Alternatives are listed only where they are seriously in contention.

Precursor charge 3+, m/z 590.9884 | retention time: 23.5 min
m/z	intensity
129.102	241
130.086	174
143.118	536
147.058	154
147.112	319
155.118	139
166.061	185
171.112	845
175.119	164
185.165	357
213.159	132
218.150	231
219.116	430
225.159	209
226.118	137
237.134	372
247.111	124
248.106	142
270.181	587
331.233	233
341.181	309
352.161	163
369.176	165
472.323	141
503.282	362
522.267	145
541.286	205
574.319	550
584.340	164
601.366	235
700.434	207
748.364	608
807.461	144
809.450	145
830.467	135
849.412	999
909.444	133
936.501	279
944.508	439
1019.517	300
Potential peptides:
1) VAVIGSGPAGLTC[Carbamidomethyl]AADLAK [99%]
PTMs: carbamidomethylation on C13
Formula: C76H131N21O25S
Calculated monoisotopic mass: 1769.9346 Da
Error: +5.0 ppm
Cleavages seen: 10 of 18
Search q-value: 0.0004
From protein: NADPH-dependent glutamate synthase (Cst_c05270, L7VLN6)
Location: 143-161
Observed mass: 1769.943 Da
Order not shown by the fragments: V1-A2, I4-G7, P8-A9, C13-D16
Peak annotations:
147.112	y1
218.150	y2
331.233	y3
748.364	y7
849.412	y8
1019.517	y10
171.112	b2
270.181	b3
584.340	b7
809.450	b10
129.102	y1-H2O
130.086	y1-NH3
143.118	a2
185.165	internal VI-CO
213.159	internal VI
226.118	internal GPA

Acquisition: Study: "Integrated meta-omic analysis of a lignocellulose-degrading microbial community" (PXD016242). Sample details: organism: SEM1b microbial consortium (Ruminiclostridium thermocellum, Coprothermobacter proteolyticus, Methanothermobacter thermautotrophicus and others); material: cells from culture; medium: spruce cellulose medium; time: 18 h. Enzyme used for proteolysis: trypsin. The peptide ions were fragmented by HCD; the mass spectrometer was Q Exactive.